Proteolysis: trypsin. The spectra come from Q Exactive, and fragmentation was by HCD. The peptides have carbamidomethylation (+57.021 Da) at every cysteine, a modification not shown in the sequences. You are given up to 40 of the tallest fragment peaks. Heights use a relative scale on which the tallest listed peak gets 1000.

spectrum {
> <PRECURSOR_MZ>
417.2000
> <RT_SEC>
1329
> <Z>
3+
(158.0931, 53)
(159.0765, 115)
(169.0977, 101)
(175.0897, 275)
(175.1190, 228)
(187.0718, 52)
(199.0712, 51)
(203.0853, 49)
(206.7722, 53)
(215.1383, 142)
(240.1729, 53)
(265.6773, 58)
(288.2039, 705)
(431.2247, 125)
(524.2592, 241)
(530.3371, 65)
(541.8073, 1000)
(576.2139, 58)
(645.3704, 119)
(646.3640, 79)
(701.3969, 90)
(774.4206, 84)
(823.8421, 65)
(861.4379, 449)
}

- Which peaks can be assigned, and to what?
  y_4+ 530.3371
y_4++ 265.6773
y_5+ +D 645.3704
y_6+ +E 774.4206
y_7+ +S 861.4379
y_7++ 431.2247
y_9++ +GE 524.2592
b_2+ +MA 203.0853
a_2+ 175.0897

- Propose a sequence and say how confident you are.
    MAGESEDNLRK: confident

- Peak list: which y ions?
  y4, y5, y6, y7 and y9.